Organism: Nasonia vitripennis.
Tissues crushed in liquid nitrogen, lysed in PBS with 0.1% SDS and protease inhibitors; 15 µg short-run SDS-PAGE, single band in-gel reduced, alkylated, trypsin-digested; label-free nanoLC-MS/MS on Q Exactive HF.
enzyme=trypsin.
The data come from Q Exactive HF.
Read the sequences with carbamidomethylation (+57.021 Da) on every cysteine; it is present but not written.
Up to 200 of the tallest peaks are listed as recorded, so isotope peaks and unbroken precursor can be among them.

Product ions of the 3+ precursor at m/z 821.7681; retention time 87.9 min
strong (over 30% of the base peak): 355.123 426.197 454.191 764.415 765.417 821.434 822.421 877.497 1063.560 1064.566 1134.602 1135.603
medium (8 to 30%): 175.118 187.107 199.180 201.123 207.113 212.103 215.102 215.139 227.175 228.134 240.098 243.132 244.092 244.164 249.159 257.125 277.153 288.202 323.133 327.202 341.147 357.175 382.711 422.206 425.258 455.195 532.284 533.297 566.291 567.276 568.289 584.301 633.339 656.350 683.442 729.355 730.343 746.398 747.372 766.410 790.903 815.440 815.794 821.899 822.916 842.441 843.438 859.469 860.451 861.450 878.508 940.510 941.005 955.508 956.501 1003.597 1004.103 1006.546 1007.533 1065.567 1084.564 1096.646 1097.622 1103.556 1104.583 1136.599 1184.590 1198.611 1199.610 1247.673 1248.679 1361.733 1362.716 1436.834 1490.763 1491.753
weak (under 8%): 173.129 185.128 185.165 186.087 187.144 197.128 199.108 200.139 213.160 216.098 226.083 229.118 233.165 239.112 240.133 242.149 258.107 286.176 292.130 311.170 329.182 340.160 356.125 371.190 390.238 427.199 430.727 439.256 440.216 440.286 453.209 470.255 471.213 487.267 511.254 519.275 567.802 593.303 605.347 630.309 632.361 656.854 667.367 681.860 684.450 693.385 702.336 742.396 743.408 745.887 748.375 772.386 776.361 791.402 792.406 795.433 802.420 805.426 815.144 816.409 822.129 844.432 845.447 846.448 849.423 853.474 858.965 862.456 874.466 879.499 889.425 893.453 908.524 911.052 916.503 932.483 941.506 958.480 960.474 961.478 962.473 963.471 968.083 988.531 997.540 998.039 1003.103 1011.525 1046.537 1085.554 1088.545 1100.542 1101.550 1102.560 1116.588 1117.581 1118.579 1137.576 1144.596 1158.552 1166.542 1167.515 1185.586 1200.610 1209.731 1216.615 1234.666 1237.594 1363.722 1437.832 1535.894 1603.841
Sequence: QQDVIYLLENIAGELPNQHLR (99%)
Elemental formula: C109H175N31O34
Calculated monoisotopic mass: 2462.2918 Da
Precursor error: -3.8 ppm
Explained intensity: 62%
Cleavages seen: 17 of 20
Protein match: Uncharacterized protein (A0A7M7G0T6)
Position in protein: 39-59
Observed mass: 2462.282 Da
Order not shown by the fragments: D3-V4, N17-Q18
Fragment annotation: 175.12 [y1+] | 185.13 [internal-IA] | 185.17 [internal-VI-CO] | 187.11 [internal-DV-CO] | 199.18 [internal-LL-CO] | 200.14 [internal-NI-CO] | 212.10 [internal-PN] | 213.16 [internal-VI] | 215.10 [internal-DV] | 215.14 [internal-LE-CO] | 216.10 [internal-QD-CO] | 227.18 [internal-LL] | 228.13 [internal-NI] | 239.11 [b2-H2O+] | 240.10 [b2-NH3+] | 242.15 [internal-IAG] | 243.13 [internal-LE] | 244.09 [internal-QD] | 249.16 [internal-IY-CO] | 257.13 [b2+] | 258.11 [internal-AGE] | 277.15 [internal-IY] | 288.20 [y2+] | 340.16 [internal-PNQ] | 355.12 [b3-NH3+] | 356.13 [b3-NH3+ iso1] | 357.18 [internal-LEN] | 371.19 [internal-IAGE] | 382.71 [y6++] | 390.24 [internal-IYL] | 425.26 [y3+] | 439.26 [y7++] | 453.21 [b4-H2O+] | 454.19 [b4-NH3+] | 455.20 [b4-NH3+ iso1] | 471.21 [b4+] | 532.28 [y9++] | 566.29 [b5-H2O+] | 567.28 [b5-NH3+] | 567.80 [y10++] | 584.30 [b5+] | 667.37 [y5+] | 729.36 [b6-H2O+] | 730.34 [b6-NH3+] | 745.89 [y13++] | 747.37 [b6+] | 748.38 [b6+ iso1] | 764.42 [y6+] | 765.42 [y6+ iso1] | 802.42 [y14++] | 842.44 [b7-H2O+] | 843.44 [b7-H2O+ iso1] | 858.97 [y15++] | 859.47 [y15++ iso1] | 860.45 [b7+] | 861.45 [b7+ iso1] | 862.46 [b7+ iso2] | 877.50 [y7+] | 878.51 [y7+ iso1] | 940.51 [y16++] | 941.01 [y16++ iso1] | 941.51 [y16++ iso2] | 955.51 [b8-H2O+] | 956.50 [b8-NH3+] | 988.53 [y8-H2O+] | 1006.55 [y8+] | 1046.54 [y9-NH3+] | 1063.56 [y9+] | 1064.57 [y9+ iso1] | 1065.57 [y9+ iso2] | 1084.56 [b9-H2O+] | 1085.55 [b9-NH3+] | 1088.55 [b19++] | 1102.56 [b9+] | 1116.59 [y10-H2O+] | 1117.58 [y10-NH3+] | 1118.58 [y10-NH3+ iso1] | 1134.60 [y10+] | 1135.60 [y10+ iso1] | 1136.60 [y10+ iso2] | 1198.61 [b10-H2O+] | 1199.61 [b10-H2O+ iso1] | 1200.61 [b10-H2O+ iso2] | 1216.62 [b10+] | 1247.67 [y11+] | 1248.68 [y11+ iso1] | 1361.73 [y12+] | 1490.76 [y13+] | 1603.84 [y14+]